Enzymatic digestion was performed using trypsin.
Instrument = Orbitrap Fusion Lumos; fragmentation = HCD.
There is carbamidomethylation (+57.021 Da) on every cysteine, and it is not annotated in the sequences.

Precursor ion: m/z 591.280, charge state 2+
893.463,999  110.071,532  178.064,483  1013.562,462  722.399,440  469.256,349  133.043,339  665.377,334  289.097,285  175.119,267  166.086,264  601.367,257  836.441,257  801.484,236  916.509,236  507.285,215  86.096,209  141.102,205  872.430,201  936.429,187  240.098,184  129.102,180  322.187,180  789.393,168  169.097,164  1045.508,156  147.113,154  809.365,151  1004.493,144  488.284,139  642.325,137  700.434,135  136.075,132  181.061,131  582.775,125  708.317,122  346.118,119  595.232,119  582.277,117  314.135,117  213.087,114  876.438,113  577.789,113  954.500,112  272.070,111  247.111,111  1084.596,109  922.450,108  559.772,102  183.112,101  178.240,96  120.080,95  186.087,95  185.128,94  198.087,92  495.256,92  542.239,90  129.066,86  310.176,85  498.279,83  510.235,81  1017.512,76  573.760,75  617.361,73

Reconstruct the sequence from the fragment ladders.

For the precursor at m/z 591.280 in charge state 2+, the neutral mass is 1180.545 Da.

y series, C-terminal end first, starting from the mass of water plus a proton (19.018):
y1 175.119: +156.101 = R
y2 322.187: +147.068 = F
y3 469.256: +147.069 = F
y5 665.377: +196.121 = a gap that could be P + V
y6 722.399: +57.022 = G
y7 836.441: +114.042 = N
y8 893.463: +57.022 = G
Step from the last y ion to MH+: 288.09 = a gap that could be C(+57.02) + Q

The b ions, taken from the N-terminus, build up from a proton (1.007):
b2 289.097: +288.090 = a gap that could be C(+57.02) + Q
b3 346.118: +57.021 = G

Together the steps give [288.090 Da]GNG[196.121 Da]FFR, with each open stretch written as its mass.

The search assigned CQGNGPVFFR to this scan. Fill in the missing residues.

The gap of 288.090 is C[Carbamidomethyl]Q, calculated 288.089.
The gap of 196.121 is PV, calculated 196.121.
Whole peptide: calculated 1180.545 Da, measured 1180.545.

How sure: confident
Peak identities: y1 175.12; y2 322.19; y3 469.26; y5 665.38; y6 722.40; y7 836.44; y8 893.46; b2 289.10; b3 346.12; y8-17 876.44; y9-17 1004.49; b2-17 272.07; a1 133.04; precursor-18^2 582.28; F immonium 120.08; precursor-18^2 13C 582.78